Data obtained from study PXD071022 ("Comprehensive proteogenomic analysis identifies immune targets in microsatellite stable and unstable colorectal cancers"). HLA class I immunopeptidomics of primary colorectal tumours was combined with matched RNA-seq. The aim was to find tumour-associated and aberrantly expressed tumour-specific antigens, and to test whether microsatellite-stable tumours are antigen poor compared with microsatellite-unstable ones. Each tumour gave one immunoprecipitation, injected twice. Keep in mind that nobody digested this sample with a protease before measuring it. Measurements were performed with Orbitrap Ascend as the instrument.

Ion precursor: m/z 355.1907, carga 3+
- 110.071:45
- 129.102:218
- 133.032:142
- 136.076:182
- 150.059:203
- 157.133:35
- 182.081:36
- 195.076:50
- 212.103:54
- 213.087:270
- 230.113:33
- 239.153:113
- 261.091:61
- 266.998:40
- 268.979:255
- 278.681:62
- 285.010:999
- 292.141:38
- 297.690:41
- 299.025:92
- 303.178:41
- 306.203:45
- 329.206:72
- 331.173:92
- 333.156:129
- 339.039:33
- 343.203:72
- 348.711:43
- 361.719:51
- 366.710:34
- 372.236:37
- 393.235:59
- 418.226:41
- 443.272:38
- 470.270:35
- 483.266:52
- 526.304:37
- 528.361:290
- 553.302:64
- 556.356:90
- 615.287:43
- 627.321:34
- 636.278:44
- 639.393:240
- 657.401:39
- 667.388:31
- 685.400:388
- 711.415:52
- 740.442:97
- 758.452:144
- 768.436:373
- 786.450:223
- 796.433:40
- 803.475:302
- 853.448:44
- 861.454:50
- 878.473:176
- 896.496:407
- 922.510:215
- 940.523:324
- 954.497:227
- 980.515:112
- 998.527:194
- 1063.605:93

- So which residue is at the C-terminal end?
  Methionine, written M.

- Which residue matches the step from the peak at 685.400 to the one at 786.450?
  Subtraction gives 101.050, which matches the residue mass of threonine (T) (101.048).

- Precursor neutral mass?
  1062.550 Da, calculated as (m/z − 1.00728) × 3.

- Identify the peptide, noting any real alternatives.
    SKRALETQM	confident, 99%

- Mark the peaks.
  150.06 y1
261.09 y2-NH3
278.68 b5²⁺
343.20 b6²⁺
372.24 b3
443.27 b4
470.27 internal-RALE
528.36 a5
556.36 b5
657.40 a6
667.39 b6-H2O
685.40 b6
758.45 a7
768.44 b7-H2O
786.45 b7
896.50 b8-H2O